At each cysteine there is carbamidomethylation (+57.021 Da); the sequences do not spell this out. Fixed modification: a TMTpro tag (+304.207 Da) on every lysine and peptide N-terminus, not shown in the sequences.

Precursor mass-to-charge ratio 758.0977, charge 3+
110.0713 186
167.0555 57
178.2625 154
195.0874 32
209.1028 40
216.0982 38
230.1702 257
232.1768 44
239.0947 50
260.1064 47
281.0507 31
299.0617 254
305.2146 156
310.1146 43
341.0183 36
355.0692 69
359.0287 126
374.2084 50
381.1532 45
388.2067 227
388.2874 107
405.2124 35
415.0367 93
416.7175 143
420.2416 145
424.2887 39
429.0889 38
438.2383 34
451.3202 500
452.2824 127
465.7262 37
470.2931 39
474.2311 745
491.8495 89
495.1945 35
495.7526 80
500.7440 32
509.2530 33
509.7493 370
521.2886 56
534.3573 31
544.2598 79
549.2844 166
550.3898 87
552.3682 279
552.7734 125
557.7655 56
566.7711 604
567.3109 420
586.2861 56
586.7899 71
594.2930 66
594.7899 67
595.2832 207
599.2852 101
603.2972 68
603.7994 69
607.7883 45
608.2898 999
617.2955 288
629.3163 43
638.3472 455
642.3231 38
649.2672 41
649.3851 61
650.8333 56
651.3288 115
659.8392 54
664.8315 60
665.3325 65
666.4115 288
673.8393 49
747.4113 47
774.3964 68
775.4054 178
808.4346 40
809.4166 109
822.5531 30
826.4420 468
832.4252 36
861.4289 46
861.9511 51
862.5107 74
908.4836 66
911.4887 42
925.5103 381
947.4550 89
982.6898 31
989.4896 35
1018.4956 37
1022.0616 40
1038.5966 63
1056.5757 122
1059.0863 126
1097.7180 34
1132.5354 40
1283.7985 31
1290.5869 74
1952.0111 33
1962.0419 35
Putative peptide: DEPQSQWDKVK - 90%
Mods: only the fixed ones; Formula: C83[13C]21H165N19[15N]6O30; Matched intensity: 14%; Bonds covered: 9 of 10; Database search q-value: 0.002; Protein's organism: Mus musculus; Termini: one end was not made by the enzyme; Residues whose order the peaks leave open: P3-Q4
Explained peaks:
y1: 451.3202
y2: 550.3898
y3: 982.6898
y3 2+: 491.8495
y4: 1097.7180
y5: 1283.7985
y9 2+: 862.5107
b1: 420.2416
b2: 549.2844
b4: 774.3964
b5: 861.4289
b6: 989.4896
b8: 1290.5869
b9 2+: 861.9511
b10 2+: 911.4887
a2: 521.2886
whole tag: 305.2146

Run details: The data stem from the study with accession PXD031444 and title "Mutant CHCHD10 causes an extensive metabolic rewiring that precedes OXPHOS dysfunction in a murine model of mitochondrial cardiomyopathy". The biological source of the sample is Mus musculus. Sample details: material: heart. The sample was digested using trypsin. Run on Orbitrap Fusion Lumos, fragmented with HCD.